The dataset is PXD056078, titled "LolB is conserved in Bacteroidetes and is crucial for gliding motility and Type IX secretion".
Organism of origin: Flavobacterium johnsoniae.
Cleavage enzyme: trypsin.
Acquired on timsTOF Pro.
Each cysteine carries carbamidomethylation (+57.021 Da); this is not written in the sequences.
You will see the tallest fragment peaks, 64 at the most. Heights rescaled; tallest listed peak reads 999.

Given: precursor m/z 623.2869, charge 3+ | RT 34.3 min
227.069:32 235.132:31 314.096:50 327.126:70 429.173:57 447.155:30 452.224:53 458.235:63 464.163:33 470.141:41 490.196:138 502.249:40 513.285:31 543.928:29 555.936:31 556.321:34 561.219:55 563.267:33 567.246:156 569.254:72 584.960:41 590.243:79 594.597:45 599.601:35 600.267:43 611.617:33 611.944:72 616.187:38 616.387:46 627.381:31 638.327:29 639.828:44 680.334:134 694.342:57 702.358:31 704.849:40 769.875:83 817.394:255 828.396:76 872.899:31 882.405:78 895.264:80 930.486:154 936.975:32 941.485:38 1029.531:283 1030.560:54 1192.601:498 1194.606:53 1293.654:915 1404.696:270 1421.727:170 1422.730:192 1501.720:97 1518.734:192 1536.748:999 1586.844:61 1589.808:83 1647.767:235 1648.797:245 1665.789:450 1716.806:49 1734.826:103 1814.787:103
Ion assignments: 452.224 = y3, 567.246 = y4, 680.334 = y5, 817.394 = y6, 930.486 = y7, 1029.531 = y8, 1192.601 = y9, 1293.654 = y10, 1421.727 = y11, 1536.748 = y12, 1665.789 = y13, 555.936 = y13(3+), 638.327 = y10-H2O(2+), 1404.696 = y11-NH3, 702.358 = y11-H2O(2+), 1518.734 = y12-H2O, 1647.767 = y13-H2O, 1734.826 = y14-H2O, 314.096 = b3-H2O, 1422.730 = y11 isotope
Candidates, best first: {"DSEDQTYVLHLDYNR": "99%"}
Monoisotopic mass: 1866.8384 Da
Precursor error: +0.2 ppm
Bonds covered: 11 of 14
Source protein: HNH endonuclease (SAMN05444388_102204, A0A1M5IQ62)
Protein's organism: Flavobacterium johnsoniae
Precursor neutral mass: 1866.839 Da